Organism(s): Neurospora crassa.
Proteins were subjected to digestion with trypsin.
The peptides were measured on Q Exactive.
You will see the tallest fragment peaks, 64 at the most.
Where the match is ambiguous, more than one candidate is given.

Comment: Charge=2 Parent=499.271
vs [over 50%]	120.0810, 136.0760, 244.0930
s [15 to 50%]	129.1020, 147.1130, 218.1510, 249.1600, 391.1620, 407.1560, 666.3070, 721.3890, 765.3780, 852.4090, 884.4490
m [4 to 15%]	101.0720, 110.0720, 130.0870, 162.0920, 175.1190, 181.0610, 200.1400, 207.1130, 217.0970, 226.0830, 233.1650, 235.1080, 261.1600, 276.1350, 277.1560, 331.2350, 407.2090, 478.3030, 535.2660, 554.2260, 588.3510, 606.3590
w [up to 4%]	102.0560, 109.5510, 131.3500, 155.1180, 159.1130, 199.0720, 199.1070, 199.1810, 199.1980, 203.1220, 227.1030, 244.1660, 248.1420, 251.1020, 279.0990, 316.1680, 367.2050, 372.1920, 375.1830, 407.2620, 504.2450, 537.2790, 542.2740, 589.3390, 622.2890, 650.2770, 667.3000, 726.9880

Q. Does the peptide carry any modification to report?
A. No, nothing to report.

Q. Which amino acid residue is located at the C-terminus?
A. Lysine (K)

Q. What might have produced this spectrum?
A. IYDQFLAK
How sure: 0.99
Alternative assignments: none

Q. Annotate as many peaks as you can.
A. immonium Q at 101.0720 | immonium F at 120.0810 | y1-H2O at 129.1020 | y1-NH3 at 130.0870 | immonium Y at 136.0760 | y1 at 147.1130 | y2-H2O at 200.1400 | y2 at 218.1510 | FL-CO internal at 233.1650 | DQ internal at 244.0930 | QF-CO internal at 248.1420 | a2 at 249.1600 | YD-CO internal at 251.1020 | FL internal at 261.1600 | QF internal at 276.1350 | b2 at 277.1560 | YD internal at 279.0990 | y3 at 331.2350 | DQF internal at 391.1620 | YDQ internal at 407.1560 | y4 at 478.3030 | DQFL internal at 504.2450 | YDQF internal at 554.2260 | y5-NH3 at 589.3390 | y5 at 606.3590 | b5-NH3 at 650.2770 | b5 at 667.3000 | y6 at 721.3890 | y7 at 884.4490